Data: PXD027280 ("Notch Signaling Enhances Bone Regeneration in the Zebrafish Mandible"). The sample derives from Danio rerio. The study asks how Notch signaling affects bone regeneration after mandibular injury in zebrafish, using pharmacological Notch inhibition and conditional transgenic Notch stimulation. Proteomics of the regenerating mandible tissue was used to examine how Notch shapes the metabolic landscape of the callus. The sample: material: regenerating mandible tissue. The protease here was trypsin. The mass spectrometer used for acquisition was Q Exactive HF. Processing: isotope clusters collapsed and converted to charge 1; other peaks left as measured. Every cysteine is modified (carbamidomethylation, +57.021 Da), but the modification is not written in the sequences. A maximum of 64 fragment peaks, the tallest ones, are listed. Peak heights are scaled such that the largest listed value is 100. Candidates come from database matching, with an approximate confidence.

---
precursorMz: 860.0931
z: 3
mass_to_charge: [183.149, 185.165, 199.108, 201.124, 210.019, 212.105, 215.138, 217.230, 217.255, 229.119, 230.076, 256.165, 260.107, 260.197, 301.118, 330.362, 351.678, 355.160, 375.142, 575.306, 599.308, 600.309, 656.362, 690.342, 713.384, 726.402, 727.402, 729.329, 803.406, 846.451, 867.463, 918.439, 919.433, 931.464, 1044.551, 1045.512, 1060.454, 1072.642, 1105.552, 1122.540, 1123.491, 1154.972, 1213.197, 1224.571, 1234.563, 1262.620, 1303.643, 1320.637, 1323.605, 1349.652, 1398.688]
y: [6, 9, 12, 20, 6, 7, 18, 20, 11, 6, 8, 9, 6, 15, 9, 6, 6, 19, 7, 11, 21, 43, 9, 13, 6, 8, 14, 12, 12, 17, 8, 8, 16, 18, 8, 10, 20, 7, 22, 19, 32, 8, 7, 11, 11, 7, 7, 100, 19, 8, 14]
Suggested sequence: NDATMTILDIGLPTGFDIDEADLK, probable
Chemical formula: C112H180N26O41S; Monoisotopic mass: 2577.2520 Da; Bonds covered: 9 of 23; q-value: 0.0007; Measured neutral mass: 2577.257 Da
Peak assignments:
mz,ion
230.076,b2
260.197,y2
301.118,b3
575.306,y5
690.342,y6
729.329,b7-H2O
803.406,y7
918.439,y8
1122.540,y10
1320.637,y12